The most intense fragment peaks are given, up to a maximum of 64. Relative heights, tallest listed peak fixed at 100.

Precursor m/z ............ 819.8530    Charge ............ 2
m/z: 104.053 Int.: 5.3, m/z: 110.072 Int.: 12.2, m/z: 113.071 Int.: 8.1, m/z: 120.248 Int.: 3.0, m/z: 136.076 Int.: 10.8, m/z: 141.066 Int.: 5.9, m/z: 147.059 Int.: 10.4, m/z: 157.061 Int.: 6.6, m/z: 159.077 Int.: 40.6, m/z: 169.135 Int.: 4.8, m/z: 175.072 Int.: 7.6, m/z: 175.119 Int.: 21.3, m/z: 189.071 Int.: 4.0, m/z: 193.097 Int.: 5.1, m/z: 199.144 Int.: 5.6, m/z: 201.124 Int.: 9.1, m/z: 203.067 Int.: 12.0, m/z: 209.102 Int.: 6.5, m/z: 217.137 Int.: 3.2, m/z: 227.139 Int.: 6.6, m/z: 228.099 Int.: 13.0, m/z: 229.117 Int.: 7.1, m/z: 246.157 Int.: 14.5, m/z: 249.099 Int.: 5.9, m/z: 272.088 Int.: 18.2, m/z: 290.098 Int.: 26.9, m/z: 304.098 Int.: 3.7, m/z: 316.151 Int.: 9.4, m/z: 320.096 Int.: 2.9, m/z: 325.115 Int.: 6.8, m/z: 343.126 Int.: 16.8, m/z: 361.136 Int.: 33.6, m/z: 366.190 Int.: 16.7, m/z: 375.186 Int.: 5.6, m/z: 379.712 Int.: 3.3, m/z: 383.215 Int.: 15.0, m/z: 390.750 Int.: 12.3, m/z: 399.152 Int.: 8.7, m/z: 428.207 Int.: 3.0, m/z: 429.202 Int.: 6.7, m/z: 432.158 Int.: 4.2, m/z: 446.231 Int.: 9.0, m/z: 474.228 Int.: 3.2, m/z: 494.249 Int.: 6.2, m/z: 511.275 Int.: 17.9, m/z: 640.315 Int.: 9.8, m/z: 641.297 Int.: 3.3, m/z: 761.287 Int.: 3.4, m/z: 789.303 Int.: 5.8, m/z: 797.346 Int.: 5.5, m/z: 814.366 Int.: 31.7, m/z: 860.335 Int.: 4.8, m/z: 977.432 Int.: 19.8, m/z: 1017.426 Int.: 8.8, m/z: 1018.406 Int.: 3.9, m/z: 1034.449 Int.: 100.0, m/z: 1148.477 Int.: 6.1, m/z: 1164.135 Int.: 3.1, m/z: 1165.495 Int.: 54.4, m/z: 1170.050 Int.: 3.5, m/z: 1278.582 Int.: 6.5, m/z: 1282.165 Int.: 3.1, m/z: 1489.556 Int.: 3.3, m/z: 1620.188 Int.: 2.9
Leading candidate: ASSDLMGYC(+71.04)EQHAR
ID confidence: 99%
Other possibilities: none in contention
Mass error: -0.7 ppm; Intensity explained: 80%; Bond coverage: 11 of 13; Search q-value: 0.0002; Residues whose order the peaks leave open: A1-S2, S3-D4
Fragment annotation:
175.119	y1
246.157	y2
383.215	y3
511.275	y4
640.315	y5
814.366	y6
977.432	y7
1034.449	y8
1165.495	y9
1278.582	y10
159.077	b2
361.136	b4
366.190	y3-NH3
494.249	y4-NH3
797.346	y6-NH3
1017.426	y8-NH3
1148.477	y9-NH3
141.066	b2-H2O
228.099	b3-H2O
343.126	b4-H2O
157.061	int. SS-H2O
175.072	int. SS
189.071	int. MG
201.124	int. DL-CO
203.067	int. SD
209.102	int. HA
229.117	int. DL
272.088	int. SSD-H2O
290.098	int. SSD
304.098	int. C(+71.04)E
316.151	int. SDL
432.158	int. C(+71.04)EQ
104.053	Imm-M
110.072	Imm-H
136.076	Imm-Y

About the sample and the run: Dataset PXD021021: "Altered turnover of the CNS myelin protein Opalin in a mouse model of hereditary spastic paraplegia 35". Origin (species): Mus musculus. Sample conditions: material: brain myelin; mixed conditions: wild type and FA2H knockout at 6, 13 and 17 months. Protease for the digest: trypsin. Instrument for these spectra: LTQ Orbitrap Velos. These are deconvoluted peaks, so an ion of higher charge, the precursor included, can appear at its 1+ m/z.